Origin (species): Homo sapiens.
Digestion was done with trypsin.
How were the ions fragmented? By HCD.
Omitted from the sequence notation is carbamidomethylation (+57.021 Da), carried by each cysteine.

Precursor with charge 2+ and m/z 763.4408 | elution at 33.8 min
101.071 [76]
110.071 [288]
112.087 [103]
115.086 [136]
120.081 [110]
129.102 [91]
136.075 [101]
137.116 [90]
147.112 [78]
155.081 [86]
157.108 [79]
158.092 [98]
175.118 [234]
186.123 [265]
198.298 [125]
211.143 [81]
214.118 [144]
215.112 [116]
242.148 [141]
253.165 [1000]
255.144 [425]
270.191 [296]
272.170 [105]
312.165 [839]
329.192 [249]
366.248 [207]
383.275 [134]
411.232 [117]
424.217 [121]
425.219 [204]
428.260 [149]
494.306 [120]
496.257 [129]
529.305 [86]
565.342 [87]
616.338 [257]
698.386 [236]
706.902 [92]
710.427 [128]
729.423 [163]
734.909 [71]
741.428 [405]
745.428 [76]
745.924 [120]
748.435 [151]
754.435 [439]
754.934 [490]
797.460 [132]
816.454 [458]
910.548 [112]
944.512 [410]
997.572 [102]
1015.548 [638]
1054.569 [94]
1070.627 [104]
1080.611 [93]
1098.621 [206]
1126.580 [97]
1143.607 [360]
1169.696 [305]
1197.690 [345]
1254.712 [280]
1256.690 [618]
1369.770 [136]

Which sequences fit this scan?
LRLQAQSLSTVGPR
Assignment confidence: almost certain, 99%

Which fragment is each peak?
101.071 [imm. Q], 112.087 [imm. R-NH3], 155.081 [int. GP], 157.108 [y1-H2O], 158.092 [y1-NH3], 175.118 [y1], 242.148 [int. LQ], 253.165 [b2-NH3], 255.144 [y2-NH3], 270.191 [b2], 272.170 [y2], 312.165 [y3-NH3], 329.192 [y3], 366.248 [b3-NH3], 383.275 [b3], 411.232 [y4-NH3], 428.260 [y4], 494.306 [b4-NH3], 529.305 [y5], 565.342 [b5-NH3], 616.338 [y6], 698.386 [y13-NH3++], 706.902 [y13++], 710.427 [b6], 729.423 [y7], 754.435 [prec-H2O++], 754.934 [prec-NH3++], 797.460 [b7], 816.454 [y8], 910.548 [b8], 944.512 [y9], 997.572 [b9], 1015.548 [y10], 1070.627 [a10], 1080.611 [b10-H2O], 1098.621 [b10], 1126.580 [y11-NH3], 1143.607 [y11], 1169.696 [a11], 1197.690 [b11], 1254.712 [b12], 1256.690 [y12]

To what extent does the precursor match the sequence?
Theoretical m/z 763.4441; mass error -4.3 ppm.